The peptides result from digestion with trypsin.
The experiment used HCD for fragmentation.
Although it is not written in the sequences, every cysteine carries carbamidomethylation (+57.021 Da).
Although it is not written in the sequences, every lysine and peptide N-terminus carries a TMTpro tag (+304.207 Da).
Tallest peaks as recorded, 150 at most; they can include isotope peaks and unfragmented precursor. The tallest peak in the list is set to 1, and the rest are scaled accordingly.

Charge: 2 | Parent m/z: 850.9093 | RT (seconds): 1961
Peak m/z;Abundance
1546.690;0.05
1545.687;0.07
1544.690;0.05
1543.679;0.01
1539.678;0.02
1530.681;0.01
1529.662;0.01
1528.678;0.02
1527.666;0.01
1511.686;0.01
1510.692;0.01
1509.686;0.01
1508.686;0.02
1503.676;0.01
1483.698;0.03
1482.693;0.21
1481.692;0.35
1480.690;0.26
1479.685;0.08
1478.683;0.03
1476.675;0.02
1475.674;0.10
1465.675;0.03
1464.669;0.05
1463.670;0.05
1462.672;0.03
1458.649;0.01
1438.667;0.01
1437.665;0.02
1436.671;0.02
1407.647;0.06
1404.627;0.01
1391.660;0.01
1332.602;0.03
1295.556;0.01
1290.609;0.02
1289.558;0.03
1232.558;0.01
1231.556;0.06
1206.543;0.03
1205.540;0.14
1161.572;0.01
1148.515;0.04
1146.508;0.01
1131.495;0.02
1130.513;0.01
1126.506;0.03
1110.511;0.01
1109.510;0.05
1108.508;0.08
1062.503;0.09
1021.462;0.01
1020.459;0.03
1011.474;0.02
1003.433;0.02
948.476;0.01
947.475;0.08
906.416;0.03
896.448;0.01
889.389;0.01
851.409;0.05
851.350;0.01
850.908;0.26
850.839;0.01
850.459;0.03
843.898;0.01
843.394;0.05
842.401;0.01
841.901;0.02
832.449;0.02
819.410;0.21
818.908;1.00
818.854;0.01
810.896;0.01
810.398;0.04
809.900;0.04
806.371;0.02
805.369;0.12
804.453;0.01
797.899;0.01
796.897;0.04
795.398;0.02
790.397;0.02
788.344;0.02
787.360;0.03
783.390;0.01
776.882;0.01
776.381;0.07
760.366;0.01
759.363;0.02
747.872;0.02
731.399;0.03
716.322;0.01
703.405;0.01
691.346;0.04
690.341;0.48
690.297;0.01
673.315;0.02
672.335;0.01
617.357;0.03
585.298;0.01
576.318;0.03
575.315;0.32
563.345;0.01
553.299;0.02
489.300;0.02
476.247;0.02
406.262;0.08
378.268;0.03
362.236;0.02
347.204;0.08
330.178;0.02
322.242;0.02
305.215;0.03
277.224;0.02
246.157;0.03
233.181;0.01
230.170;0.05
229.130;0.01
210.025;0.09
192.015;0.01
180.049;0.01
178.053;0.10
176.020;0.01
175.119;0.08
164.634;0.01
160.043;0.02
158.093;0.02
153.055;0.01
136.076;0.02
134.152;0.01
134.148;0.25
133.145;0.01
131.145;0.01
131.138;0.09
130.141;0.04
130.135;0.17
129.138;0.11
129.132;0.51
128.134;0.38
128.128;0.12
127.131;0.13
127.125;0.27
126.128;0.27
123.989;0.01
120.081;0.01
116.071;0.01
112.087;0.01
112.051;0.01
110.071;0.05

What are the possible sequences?
1. TM[Oxidation]QNTN[Deamidated]DVETAR | high, 99%

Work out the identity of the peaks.
112.087 (imm(R-NH3)) | 126.128 (tag reporter) | 127.125 (tag reporter) | 127.131 (tag reporter) | 128.128 (tag reporter) | 128.134 (tag reporter) | 129.132 (tag reporter) | 129.138 (tag reporter) | 130.135 (tag reporter) | 130.141 (tag reporter) | 131.138 (tag reporter) | 131.145 (tag reporter) | 133.145 (tag reporter) | 134.148 (tag reporter) | 134.152 (tag reporter) | 158.093 (y(1)-NH3) | 175.119 (y(1)) | 229.130 (y(2)-NH3) | 246.157 (y(2)) | 305.215 (cleaved tag) | 330.178 (y(3)-NH3) | 347.204 (y(3)) | 378.268 (a(1)) | 406.262 (b(1)) | 476.247 (y(4)) | 489.300 (b(2)-CH4SO) | 553.299 (b(2)) | 575.315 (y(5)) | 576.318 (y(5) isotope) | 617.357 (b(3)-CH4SO) | 672.335 (y(6)-H2O) | 673.315 (y(6)-NH3) | 690.341 (y(6)) | 691.346 (y(6) isotope) | 731.399 (b(4)-CH4SO) | 787.360 (y(7)-H2O) | 788.344 (y(7)-NH3) | 795.398 (b(4)) | 805.369 (y(7)) | 806.371 (y(7) isotope) | 818.908 (parent-CH4SO++) | 819.410 (parent-CH4SO++ isotope) | 832.449 (b(5)-CH4SO) | 841.901 (parent-H2O++) | 842.401 (parent-H2O++ isotope) | 850.908 (parent++) | 851.409 (parent++ isotope) | 889.389 (y(8)-NH3) | 896.448 (b(5)) | 906.416 (y(8)) | 947.475 (b(6)-CH4SO) | 948.476 (b(6)-CH4SO isotope) | 1003.433 (y(9)-NH3) | 1011.474 (b(6)) | 1020.459 (y(9)) | 1021.462 (y(9) isotope) | 1062.503 (b(7)-CH4SO) | 1126.506 (b(7)) | 1130.513 (y(10)-H2O) | 1131.495 (y(10)-NH3) | 1148.515 (y(10)) | 1161.572 (b(8)-CH4SO) | 1231.556 (y(11)-CH4SO) | 1232.558 (y(11)-CH4SO isotope) | 1290.609 (b(9)-CH4SO) | 1295.556 (y(11)) | 1391.660 (b(10)-CH4SO) | 1508.686 (b(11)-H2O) | 1509.686 (b(11)-H2O isotope) | 1510.692 (b(11)-H2O 2nd isotope) | 1511.686 (b(11)-H2O 3rd isotope)

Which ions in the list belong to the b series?
b1, b2, b4, b5, b6 and b7.

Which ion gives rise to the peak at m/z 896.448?
mz=896.448; ion=b(5); description=the first 5 residues (TMQNT), charge 1+